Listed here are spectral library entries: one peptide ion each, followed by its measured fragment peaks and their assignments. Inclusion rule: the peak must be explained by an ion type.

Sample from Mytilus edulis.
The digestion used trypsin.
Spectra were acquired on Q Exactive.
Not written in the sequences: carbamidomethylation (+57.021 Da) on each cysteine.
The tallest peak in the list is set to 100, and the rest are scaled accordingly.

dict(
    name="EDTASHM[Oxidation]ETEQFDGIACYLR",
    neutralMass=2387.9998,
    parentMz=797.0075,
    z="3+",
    mz_array=np.array([175.118,217.081,227.065,232.074,245.075,271.175,288.202,320.123,328.112,395.135,434.239,451.265,500.686,594.266,611.295,613.280,623.240,641.253,682.331,770.277,788.283,852.437,899.312,917.323,954.382,967.463,1000.360,1018.375,1096.523,1114.530,1129.410,1147.413,1211.481,1225.574,1242.588,1257.469,1275.470]),
    intensity_array=np.array([15,4,5,5,7,4,4,5,7,6,4,10,4,5,27,4,10,6,100,5,5,81,10,9,4,68,11,8,5,43,10,13,5,6,7,6,10]),
    ion=["y1","a2","b2-H2O","int(AC)","b2","y2-NH3","y2","int(FDG)","b3-H2O","int(ACY)","y3-NH3","y3","b9-H2O++","y4-NH3","y4","y10-NH3++","b6-H2O","b6","y5","b7-H2O","b7","y7","b8-H2O","b8","b9-CH4SO","y8","b9-H2O","b9","y9-H2O","y9","b10-H2O","b10","b11-CH4SO","y10-NH3","y10","b11-H2O","b11"]
)
Confidence: 0.99

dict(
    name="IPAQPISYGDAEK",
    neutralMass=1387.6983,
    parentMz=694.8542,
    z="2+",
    mz_array=np.array([101.071,102.055,129.102,130.085,136.075,147.112,183.148,211.143,258.143,276.154,282.180,297.155,347.191,519.239,545.260,638.310,682.303,769.331,979.470,1090.497,1107.532,1178.562]),
    intensity_array=np.array([26,7,31,15,63,20,17,18,9,5,7,57,5,6,5,18,16,23,100,6,5,7]),
    ion=["Imm-Q","Imm-E","y1-H2O","y1-NH3","Imm-Y","y1","a2","b2","y2-H2O","y2","b3","int(PAQ)","y3","y5","y10-H2O++","y12++","y6","y7","y9","y10-NH3","y10","y11"]
)
Confidence: 0.99